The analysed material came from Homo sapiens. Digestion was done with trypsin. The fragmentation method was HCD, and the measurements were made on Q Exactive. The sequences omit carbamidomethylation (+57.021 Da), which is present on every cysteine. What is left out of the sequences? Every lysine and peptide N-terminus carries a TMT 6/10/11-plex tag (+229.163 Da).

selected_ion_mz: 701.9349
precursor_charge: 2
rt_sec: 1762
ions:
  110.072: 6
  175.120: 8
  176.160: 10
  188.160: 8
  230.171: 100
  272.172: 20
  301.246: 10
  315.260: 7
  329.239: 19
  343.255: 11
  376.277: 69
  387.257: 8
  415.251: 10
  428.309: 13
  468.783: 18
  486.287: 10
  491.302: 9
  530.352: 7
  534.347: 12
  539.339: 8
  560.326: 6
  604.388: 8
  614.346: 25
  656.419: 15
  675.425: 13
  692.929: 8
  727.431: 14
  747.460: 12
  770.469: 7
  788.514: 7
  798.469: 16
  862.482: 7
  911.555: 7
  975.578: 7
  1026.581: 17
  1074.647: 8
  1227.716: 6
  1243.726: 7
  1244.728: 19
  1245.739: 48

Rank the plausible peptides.
VVIDNVGTK
Match confidence: 90%

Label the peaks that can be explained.
230.171: intact tag; 301.246: a1+; 329.239: b1+; 376.277: y1+; 428.309: b2+; 534.347: y3+; 656.419: b4+; 692.929: p-H2O++; 747.460: y5+; 770.469: b5+; 862.482: y6+; 975.578: y7+; 1074.647: y8+

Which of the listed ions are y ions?
y1, y3, y5, y6, y7 and y8.

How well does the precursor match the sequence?
Theoretical m/z = 701.9371, thus error = -3.2 ppm.

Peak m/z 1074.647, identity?
The peak at m/z 1074.647 is y8+: the last 8 residues (VIDNVGTK), charge 1+.